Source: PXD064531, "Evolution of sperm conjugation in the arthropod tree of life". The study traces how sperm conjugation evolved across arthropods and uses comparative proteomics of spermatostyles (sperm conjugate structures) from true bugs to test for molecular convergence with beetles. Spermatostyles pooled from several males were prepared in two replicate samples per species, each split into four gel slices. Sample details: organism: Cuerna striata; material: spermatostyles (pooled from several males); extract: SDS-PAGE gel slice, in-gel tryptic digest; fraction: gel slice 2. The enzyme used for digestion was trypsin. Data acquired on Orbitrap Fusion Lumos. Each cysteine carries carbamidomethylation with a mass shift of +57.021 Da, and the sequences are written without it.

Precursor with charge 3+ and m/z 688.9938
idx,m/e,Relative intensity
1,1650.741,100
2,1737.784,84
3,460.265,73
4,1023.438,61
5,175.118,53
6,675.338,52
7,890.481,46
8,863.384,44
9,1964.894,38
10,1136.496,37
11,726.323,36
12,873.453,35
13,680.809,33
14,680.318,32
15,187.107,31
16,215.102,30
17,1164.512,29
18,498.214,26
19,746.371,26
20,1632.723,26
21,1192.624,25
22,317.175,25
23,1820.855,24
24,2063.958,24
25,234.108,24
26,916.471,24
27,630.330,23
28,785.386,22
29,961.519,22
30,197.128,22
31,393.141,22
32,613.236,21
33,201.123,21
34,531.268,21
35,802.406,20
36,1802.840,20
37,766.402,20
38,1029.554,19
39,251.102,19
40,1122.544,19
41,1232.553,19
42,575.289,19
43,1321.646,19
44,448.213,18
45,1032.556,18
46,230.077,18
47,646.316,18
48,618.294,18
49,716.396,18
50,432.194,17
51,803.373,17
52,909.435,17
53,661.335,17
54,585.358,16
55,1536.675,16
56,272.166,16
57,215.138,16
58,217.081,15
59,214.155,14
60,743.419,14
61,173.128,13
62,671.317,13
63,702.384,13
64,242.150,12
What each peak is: y1 175.118, a2 187.107, b2 215.102, y3 460.265, y4 575.289, b7-NH3 680.318, y6-NH3 785.386, y6 802.406, y7 873.453, y14-NH3 1536.675, y15-H2O 1632.723, y15 1650.741, y16 1737.784
Candidate: VDISPNAGEASLANLDWVR plus a calcium ion in place of two protons (+37.947 Da), site not determined
P(correct): 40%
Lower-ranked matches: n/a